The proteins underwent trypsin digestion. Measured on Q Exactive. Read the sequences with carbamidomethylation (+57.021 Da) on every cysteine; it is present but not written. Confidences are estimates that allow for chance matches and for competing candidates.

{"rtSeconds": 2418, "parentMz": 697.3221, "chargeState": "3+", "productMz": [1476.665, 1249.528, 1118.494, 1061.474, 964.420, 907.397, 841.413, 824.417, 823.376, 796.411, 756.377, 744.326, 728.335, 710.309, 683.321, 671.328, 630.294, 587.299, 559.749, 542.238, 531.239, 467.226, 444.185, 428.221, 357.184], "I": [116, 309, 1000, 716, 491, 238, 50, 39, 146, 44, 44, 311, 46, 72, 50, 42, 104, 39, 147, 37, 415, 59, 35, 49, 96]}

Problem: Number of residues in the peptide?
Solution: Its length is 18 residues.

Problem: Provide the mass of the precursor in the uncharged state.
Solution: Applying (m/z − 1.00728) × 3 yields 2088.944 Da.

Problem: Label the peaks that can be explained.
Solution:
428.221,b4
444.185,internal EAWG
467.226,y3
531.239,y8(2+)
559.749,y9(2+)
630.294,y4
671.328,b6
710.309,y12(2+)
728.335,b7
744.326,y5
841.413,b8
907.397,y6
964.420,y7
1061.474,y8
1118.494,y9
1249.528,y10
1476.665,y13

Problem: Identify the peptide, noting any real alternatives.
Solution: {"NLEAWGGLMGPGYNYYER": 0.99}

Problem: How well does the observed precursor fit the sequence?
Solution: Taking 697.3194 as the calculated m/z, the error equals +3.9 ppm.

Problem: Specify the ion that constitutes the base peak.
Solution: Assignment for m/z 1118.494: y9, i.e. the last 9 residues (GPGYNYYER), charge 1+.

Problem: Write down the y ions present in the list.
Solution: y3, y4, y5, y6, y7, y8, y9, y10, y12 and y13.

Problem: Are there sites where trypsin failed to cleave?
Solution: No missed sites.